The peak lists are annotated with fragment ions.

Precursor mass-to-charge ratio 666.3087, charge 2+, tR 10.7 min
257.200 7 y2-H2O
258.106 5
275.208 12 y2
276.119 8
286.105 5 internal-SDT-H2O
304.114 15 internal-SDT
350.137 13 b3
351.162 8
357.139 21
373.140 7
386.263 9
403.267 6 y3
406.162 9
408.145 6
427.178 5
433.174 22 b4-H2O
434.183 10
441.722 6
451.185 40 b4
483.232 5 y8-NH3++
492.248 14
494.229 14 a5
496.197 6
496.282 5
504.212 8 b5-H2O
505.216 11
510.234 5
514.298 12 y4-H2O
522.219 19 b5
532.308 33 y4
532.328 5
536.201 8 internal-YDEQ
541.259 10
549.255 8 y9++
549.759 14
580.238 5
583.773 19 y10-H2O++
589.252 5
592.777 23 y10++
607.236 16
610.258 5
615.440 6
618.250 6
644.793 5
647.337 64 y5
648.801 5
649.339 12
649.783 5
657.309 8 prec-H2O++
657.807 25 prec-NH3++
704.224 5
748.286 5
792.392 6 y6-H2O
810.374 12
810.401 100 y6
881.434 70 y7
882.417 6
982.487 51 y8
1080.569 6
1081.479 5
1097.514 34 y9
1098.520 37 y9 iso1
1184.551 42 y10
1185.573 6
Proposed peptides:
#1 FSDTAYDEQKK | near certain
Mods: none
Theoretical neutral mass: 1330.6041 Da
Precursor mass error: -0.9 ppm
Bond coverage: 9 of 10
Stretches of unproven order: none

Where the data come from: The sample material stems from Adineta vaga. The sample was digested using trypsin. Instrument of acquisition: timsTOF Pro.